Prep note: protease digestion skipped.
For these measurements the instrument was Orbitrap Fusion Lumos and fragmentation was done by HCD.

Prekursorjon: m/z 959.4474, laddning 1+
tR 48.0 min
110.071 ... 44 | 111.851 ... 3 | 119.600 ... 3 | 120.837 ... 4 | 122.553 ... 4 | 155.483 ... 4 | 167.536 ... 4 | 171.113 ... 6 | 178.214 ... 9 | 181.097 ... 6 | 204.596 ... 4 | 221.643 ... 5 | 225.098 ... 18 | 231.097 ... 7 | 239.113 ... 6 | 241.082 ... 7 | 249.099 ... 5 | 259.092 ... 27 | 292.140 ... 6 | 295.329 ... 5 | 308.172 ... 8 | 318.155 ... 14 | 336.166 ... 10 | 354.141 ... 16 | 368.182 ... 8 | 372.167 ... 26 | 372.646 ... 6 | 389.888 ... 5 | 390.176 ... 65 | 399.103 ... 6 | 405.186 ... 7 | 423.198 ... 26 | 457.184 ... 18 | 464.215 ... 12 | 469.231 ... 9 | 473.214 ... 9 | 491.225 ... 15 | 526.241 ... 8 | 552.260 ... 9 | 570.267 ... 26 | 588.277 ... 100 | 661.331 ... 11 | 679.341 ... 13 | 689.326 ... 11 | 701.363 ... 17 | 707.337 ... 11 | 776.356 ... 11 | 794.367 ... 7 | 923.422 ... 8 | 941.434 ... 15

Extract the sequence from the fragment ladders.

The precursor has m/z 959.4474 and charge 1+, which gives a neutral mass of 958.440 Da.

Start at 19.018 (water plus a proton) and follow the y series from the C-terminus:
y? 390.176: +371.158 = an unresolved gap
y? 491.225: +101.049 = T
y? 588.277: +97.052 = P
y? 701.363: +113.086 = L/I
What is left from the last y ion to MH+: 258.08 = a mass that would fit E + E

In the b series, reading runs from the N-terminus and begins at a proton (1.007):
b2 259.092: +258.085 = a mass that would fit E + E
b4 469.231: +210.139 = possibly L/I + P
b6 707.337: +238.106 = possibly H + T
b7 794.367: +87.030 = S
From the final b ion to the full peptide (MH+, water subtracted): 147.07 = F

The complement of y 390.176 lies 137.06 from b 707.337: H

So far the sequence reads [258.085 Da]LPTHSF, with masses in place of the unread parts. L stands for leucine or isoleucine, which have the same mass.

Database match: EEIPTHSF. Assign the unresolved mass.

EE weighs 258.085, for the gap of 258.085.
Total: 958.440 Da calculated, 958.440 Da from the precursor.

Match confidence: 99%
Peak identities:
- imm. H, 110.071
- int. HS, 225.098
- a2, 231.097
- int. TH, 239.113
- b2, 259.092
- int. PTH-H2O, 318.155
- int. PTH, 336.166
- y3-H2O, 372.167
- y3, 390.176
- int. PTHS, 423.198
- b4, 469.231
- y4-H2O, 473.214
- y4, 491.225
- y5, 588.277
- a6, 679.341
- b6-H2O, 689.326
- y6, 701.363
- b6, 707.337
- b7-H2O, 776.356
- b7, 794.367
- precursor-H2O, 941.434